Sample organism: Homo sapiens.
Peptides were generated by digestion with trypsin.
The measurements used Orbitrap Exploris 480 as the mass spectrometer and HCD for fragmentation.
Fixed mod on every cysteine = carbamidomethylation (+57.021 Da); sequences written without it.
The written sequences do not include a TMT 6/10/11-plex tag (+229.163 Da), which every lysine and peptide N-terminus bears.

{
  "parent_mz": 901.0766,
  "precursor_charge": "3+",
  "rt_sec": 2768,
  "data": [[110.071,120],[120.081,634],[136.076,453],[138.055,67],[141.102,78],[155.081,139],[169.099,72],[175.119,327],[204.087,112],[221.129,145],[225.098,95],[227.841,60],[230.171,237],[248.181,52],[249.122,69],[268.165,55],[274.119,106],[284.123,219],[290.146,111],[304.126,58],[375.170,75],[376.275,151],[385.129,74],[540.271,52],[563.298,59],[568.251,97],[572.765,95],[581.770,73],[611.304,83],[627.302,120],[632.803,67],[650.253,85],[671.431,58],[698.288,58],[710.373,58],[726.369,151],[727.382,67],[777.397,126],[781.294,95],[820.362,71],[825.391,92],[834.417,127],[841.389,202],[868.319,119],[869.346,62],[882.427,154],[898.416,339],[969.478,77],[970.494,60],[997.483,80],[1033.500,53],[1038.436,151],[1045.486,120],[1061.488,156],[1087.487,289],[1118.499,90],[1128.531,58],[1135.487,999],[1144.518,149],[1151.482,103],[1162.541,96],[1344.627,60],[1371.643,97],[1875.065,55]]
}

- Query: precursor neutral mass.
  It is 2700.208 Da, since (m/z − 1.00728) × 3 gives that value.

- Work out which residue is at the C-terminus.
  Arginine (R)

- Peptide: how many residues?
  It contains 22 residues.

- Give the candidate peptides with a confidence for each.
  M[Oxidation]YSVN[Deamidated]GYTFGSLPGLSMCAEDR
Certainty: 0.99
Next best: none found

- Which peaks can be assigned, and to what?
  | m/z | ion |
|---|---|
| 120.081 | F immonium |
| 136.076 | Y immonium |
| 155.081 | PG internal |
| 175.119 | y1 |
| 221.129 | TF-28 internal |
| 230.171 | intact tag |
| 249.122 | TF internal |
| 268.165 | LPG internal |
| 290.146 | y2 |
| 540.271 | b2 |
| 568.251 | y10(2+) |
| 627.302 | b3 |
| 650.253 | y5 |
| 726.369 | b4 |
| 777.397 | b5-64 |
| 781.294 | y6 |
| 834.417 | b6-64 |
| 841.389 | b5 |
| 868.319 | y7 |
| 898.416 | b6 |
| 997.483 | b7-64 |
| 1038.436 | y9 |
| 1061.488 | b7 |
| 1135.487 | y10 |
| 1144.518 | b8-18 |
| 1162.541 | b8 |

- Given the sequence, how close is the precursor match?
  By calculation the m/z is 901.0764, which means an error of +0.3 ppm.

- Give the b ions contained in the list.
  b2, b3, b4, b5, b6, b7 and b8.

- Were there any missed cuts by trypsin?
  No site was missed.

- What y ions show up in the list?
  y1, y2, y5, y6, y7, y9 and y10.